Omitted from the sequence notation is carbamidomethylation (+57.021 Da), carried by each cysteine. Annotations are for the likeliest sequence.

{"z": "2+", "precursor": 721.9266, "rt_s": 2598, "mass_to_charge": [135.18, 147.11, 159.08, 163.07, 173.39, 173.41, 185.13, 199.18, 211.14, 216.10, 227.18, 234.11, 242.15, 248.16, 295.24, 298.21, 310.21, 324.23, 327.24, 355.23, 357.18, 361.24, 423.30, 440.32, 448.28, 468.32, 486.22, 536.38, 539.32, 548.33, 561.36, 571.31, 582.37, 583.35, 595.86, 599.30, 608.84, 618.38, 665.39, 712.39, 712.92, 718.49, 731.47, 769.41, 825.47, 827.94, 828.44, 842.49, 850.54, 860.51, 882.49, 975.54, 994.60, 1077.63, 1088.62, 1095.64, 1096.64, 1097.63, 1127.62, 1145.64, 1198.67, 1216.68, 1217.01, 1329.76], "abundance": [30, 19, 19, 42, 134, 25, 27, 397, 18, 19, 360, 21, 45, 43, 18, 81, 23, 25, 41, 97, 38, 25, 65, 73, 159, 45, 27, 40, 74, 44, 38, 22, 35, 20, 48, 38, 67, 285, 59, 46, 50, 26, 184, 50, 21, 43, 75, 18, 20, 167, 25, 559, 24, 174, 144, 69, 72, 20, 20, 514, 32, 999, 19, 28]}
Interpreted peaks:
147.11	y1
248.16	y2
361.24	y3
448.28	y4
561.36	y5
618.38	y6
731.47	y7
860.51	y8
975.54	y9
1088.62	y10
1145.64	y11
1216.68	y12
608.84	y12++
1329.76	y13
665.39	y13++
227.18	b2
298.21	b3
355.23	b4
468.32	b5
583.35	b6
712.39	b7
825.47	b8
882.49	b9
1127.62	y11-H2O
1198.67	y12-H2O
199.18	a2
327.24	a4
440.32	a5
712.92	parent-H2O++
185.13	int(LA)
242.15	int(LAG)
357.18	int(AGLD)
Peptide matches: {"LLAGLDEIGISLTK": "99%"}
PTMs: none | Monoisotopic mass: 1441.8392 Da | Precursor error: -0.4 ppm | Intensity explained: 77% | Cleavages seen: 13 of 13 | Organism: Ferrimicrobium acidiphilum | Observed mass: 1441.839 Da | Order not shown by the fragments: none

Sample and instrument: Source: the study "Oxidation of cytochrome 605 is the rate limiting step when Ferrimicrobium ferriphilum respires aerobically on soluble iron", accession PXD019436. The sample was taken from Ferrimicrobium acidiphilum DSM 19497. The digesting enzyme was trypsin. Peptides were fragmented with HCD and the spectra were recorded on Orbitrap Fusion.